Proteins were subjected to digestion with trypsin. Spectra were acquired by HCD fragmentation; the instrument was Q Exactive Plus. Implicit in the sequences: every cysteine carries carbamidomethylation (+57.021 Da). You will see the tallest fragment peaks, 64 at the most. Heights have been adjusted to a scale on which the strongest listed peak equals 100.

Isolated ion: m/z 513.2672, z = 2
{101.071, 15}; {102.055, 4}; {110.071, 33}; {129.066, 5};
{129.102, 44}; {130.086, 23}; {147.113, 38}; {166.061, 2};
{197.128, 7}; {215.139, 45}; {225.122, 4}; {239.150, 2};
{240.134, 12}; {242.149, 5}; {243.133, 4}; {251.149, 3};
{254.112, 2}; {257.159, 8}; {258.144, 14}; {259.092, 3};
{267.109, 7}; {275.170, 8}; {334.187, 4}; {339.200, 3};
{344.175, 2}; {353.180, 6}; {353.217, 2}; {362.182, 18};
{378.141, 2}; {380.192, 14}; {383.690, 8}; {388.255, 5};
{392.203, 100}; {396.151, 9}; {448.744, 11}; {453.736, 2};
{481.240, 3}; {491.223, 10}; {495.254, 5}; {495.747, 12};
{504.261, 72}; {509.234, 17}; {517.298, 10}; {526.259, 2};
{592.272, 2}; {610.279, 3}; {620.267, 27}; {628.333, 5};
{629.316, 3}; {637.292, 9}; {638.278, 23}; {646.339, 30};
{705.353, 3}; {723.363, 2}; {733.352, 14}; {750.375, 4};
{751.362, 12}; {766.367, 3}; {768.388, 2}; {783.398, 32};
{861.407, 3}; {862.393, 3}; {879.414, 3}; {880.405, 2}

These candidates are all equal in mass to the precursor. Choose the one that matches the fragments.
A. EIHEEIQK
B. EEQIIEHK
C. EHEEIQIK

Candidate A, EIHEEIQK.

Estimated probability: 0.99
Peak labels:
101.071 → Imm-Q
102.055 → a1
110.071 → Imm-H
129.102 → y1-H2O
130.086 → y1-NH3
147.113 → y1
215.139 → a2
225.122 → b2-H2O
242.149 → int. IQ
243.133 → b2
251.149 → int. IH
257.159 → y2-H2O
258.144 → y2-NH3
259.092 → int. EE
267.109 → int. HE
275.170 → y2
362.182 → b3-H2O
378.141 → int. HEE-H2O
380.192 → b3
383.690 → y6-NH3(2+)
388.255 → y3
392.203 → y6(2+)
396.151 → int. HEE
448.744 → y7(2+)
481.240 → a4
491.223 → b4-H2O
504.261 → precursor-H2O(2+)
509.234 → b4
517.298 → y4
610.279 → a5
620.267 → b5-H2O
628.333 → y5-H2O
629.316 → y5-NH3
638.278 → b5
646.339 → y5
723.363 → a6
733.352 → b6-H2O
751.362 → b6
766.367 → y6-NH3
783.398 → y6
861.407 → b7-H2O
862.393 → b7-NH3
879.414 → b7